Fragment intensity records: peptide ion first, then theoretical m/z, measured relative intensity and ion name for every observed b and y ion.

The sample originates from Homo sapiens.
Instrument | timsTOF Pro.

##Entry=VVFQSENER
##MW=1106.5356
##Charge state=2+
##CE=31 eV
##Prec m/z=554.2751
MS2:
- 418.20 | 239 = y3
- 547.25 | 207 = y4
- 634.28 | 1000 = y5
- 762.34 | 190 = y6
- 909.41 | 389 = y7
- 1008.47 | 190 = y8
END

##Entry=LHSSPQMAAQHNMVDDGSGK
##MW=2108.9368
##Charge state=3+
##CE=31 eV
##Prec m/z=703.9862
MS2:
- 338.18 | 338 = b3
- 426.71 | 333 = b8 2+
- 650.33 | 513 = b6
- 677.31 | 440 = y7
- 781.37 | 244 = b7
- 794.85 | 581 = y15 2+
- 808.35 | 615 = y8
- 852.40 | 338 = b8
- 922.39 | 402 = y9
- 930.40 | 1000 = y18 2+
- 998.93 | 406 = y19 2+
- 1051.50 | 359 = b10
- 1059.45 | 286 = y10
- 1258.55 | 128 = y12
END

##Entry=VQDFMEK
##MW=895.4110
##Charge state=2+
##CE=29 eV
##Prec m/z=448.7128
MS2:
- 407.20 | 606 = y3
- 554.26 | 1000 = y4
- 621.27 | 473 = b5
- 669.29 | 897 = y5
- 797.35 | 479 = y6
END

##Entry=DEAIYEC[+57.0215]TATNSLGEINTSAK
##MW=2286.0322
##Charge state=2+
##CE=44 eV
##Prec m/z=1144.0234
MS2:
- 245.08 | 542 = b2
- 316.11 | 477 = b3
- 406.23 | 693 = y4
- 429.20 | 843 = b4
- 520.27 | 811 = y5
- 592.26 | 647 = b5
- 633.36 | 1000 = y6
- 721.30 | 392 = b6
- 819.42 | 261 = y8
- 881.33 | 843 = b7
- 932.50 | 405 = y9
- 982.38 | 510 = b8
- 1019.54 | 601 = y10
- 1053.42 | 497 = b9
- 1154.47 | 425 = b10
- 1234.63 | 412 = y12
- 1305.66 | 281 = y13
END

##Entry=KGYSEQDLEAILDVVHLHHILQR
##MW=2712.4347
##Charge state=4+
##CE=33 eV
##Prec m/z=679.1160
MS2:
- 404.68 | 863 = b7 2+
- 416.26 | 744 = y3
- 525.74 | 147 = b9 2+
- 527.31 | 1000 = y8 2+
- 529.35 | 313 = y4
- 561.26 | 355 = b10 2+
- 576.84 | 630 = y9 2+
- 626.38 | 592 = y10 2+
- 666.40 | 583 = y5
- 683.89 | 393 = y11 2+
- 693.32 | 180 = b6
- 740.43 | 848 = y12 2+
- 796.97 | 848 = y13 2+
- 803.46 | 270 = y6
- 808.35 | 725 = b7
- 832.49 | 313 = y14 2+
- 897.01 | 687 = y15 2+
- 916.55 | 322 = y7
- 921.43 | 360 = b8
- 1011.07 | 403 = y17 2+
- 1050.47 | 427 = b9
- 1053.61 | 213 = y8
- 1121.51 | 190 = b10
- 1234.59 | 446 = b11
END

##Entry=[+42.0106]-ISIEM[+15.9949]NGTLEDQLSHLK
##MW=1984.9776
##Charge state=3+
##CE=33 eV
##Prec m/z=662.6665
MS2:
- 363.22 | 567 = y6 2+
- 397.26 | 163 = y3
- 484.29 | 298 = y4
- 485.25 | 386 = y8 2+
- 485.26 | 865 = b4
- 592.32 | 298 = y10 2+
- 597.37 | 550 = y5
- 620.83 | 585 = y11 2+
- 725.43 | 1000 = y6
- 840.46 | 720 = y7
- 969.50 | 511 = y8
- 1082.58 | 82 = y9
- 1183.63 | 156 = y10
- 1240.65 | 202 = y11
- 1261.56 | 202 = b11
END

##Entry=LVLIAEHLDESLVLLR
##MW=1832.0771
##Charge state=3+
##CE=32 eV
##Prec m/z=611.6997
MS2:
- 213.16 | 201 = b2
- 401.29 | 280 = y3
- 500.36 | 414 = y4
- 597.85 | 569 = y10 2+
- 613.44 | 494 = y5
- 697.89 | 615 = y12 2+
- 700.47 | 452 = y6
- 754.43 | 1000 = y13 2+
- 810.97 | 515 = y14 2+
- 829.51 | 452 = y7
- 944.54 | 402 = y8
- 1057.63 | 222 = y9
- 1194.68 | 205 = y10
- 1394.76 | 222 = y12
END

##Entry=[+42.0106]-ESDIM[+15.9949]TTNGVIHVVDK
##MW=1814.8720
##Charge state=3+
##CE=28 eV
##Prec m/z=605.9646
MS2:
- 299.17 | 560 = y5 2+
- 355.71 | 710 = y6 2+
- 361.21 | 1000 = y3
- 433.76 | 585 = y8 2+
- 460.28 | 420 = y4
- 597.34 | 435 = y5
- 710.42 | 365 = y6
- 779.40 | 640 = y14 2+
- 835.39 | 315 = b15 2+
- 866.51 | 190 = y8
END

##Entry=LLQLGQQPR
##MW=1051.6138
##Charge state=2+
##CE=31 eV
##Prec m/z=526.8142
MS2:
- 355.23 | 588 = b3
- 400.23 | 319 = y3
- 468.32 | 214 = b4
- 528.29 | 170 = y4
- 585.31 | 1000 = y5
- 698.39 | 443 = y6
- 826.45 | 548 = y7
- 939.54 | 139 = y8
END

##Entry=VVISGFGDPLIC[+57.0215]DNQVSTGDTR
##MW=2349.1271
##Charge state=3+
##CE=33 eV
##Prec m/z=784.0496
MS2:
- 549.26 | 669 = y5
- 603.35 | 404 = b6
- 626.76 | 537 = y11 2+
- 636.29 | 1000 = y6
- 660.37 | 522 = b7
- 683.31 | 603 = y12 2+
- 735.36 | 676 = y7
- 775.40 | 529 = b8
- 788.38 | 765 = y14 2+
- 863.42 | 360 = y8
- 872.45 | 228 = b9
- 976.44 | 279 = y18 2+
- 977.46 | 478 = y9
- 985.54 | 382 = b10
- 1019.96 | 735 = y19 2+
- 1092.49 | 441 = y10
- 1252.52 | 272 = y11
- 1365.61 | 427 = y12
END